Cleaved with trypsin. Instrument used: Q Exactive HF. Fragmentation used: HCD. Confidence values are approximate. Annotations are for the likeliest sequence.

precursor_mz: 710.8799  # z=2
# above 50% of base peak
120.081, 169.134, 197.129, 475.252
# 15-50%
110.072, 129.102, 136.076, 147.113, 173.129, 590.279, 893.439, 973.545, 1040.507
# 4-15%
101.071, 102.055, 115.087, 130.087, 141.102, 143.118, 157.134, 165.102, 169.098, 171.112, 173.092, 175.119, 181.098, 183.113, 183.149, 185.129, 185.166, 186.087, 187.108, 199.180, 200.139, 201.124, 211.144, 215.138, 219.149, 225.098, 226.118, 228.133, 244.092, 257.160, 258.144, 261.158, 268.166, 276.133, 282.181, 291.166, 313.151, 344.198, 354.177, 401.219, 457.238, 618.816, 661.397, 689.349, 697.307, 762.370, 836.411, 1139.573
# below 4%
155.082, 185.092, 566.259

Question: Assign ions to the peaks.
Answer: y1 at 147.11, y3 at 291.17, y5 at 475.25, y6 at 590.28, y7 at 689.35, y8 at 836.41, y9 at 893.44, y10 at 1040.51, y11 at 1139.57, y12++ at 618.82, b2 at 185.13, b3 at 282.18, y1-H2O at 129.10, y1-NH3 at 130.09, y5-H2O at 457.24, a2 at 157.13, internal-AP-CO at 141.10, internal-AP at 169.10, internal-PV-CO at 169.13, internal-PS at 185.09, internal-PV at 197.13, internal-APV at 268.17, internal-PVF at 344.20, internal-PVFG at 401.22, imm(F) at 120.08

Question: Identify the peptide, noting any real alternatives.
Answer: IAPVFGFVDPSGSK 0.99

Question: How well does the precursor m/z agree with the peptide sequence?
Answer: The theoretical value, m/z 710.8772, yields a relative error of +3.8 ppm.